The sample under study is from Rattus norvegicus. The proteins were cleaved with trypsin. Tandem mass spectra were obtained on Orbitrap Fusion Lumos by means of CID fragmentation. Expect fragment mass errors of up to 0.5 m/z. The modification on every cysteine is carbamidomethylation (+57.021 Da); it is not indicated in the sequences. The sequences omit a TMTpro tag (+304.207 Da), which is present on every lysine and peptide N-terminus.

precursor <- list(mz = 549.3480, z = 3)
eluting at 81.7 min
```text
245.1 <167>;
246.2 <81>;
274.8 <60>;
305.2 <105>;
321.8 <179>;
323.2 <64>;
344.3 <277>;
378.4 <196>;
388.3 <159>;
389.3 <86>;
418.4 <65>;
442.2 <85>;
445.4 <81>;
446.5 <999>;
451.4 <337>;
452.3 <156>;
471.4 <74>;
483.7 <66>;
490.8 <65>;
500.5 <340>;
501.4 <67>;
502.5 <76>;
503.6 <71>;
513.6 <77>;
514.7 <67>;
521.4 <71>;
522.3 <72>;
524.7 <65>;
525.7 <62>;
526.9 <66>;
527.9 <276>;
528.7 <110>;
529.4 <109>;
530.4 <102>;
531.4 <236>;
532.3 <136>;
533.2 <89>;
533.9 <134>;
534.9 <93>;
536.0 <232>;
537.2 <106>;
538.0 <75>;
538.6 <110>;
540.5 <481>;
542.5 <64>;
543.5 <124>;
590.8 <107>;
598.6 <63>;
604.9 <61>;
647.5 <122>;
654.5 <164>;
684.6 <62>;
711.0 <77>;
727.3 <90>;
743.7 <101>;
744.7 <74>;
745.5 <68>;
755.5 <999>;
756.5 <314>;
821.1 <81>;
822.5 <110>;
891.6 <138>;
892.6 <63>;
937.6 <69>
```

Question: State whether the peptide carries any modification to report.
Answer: Nope.

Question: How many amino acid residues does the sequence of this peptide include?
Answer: 9 amino acid residues.

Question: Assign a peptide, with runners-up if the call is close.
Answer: SHLIPFVPK
Conf.: 95%

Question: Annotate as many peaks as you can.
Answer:
y2²⁺	274.8
b3²⁺	321.8
b4²⁺	378.4
y5²⁺	446.5
y1	451.4
b6²⁺	500.5
b2	529.4
y2-NH3	531.4
precursor-H2O³⁺	543.5
b8²⁺	598.6
y3	647.5
b4	755.5
b4 isotope	756.5
y5	891.6
y5 isotope	892.6

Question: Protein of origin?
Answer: Soluble scavenger receptor cysteine-rich domain-containing protein SSC5D (Hhipl1, D4A9N1), residues 601 to 609.

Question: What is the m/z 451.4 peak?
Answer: The annotation at m/z 451.4 is y1, which stands for the last residue (K), charge 1+.

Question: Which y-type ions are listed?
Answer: y1, y2, y3 and y5.

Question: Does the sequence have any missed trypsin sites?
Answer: None present.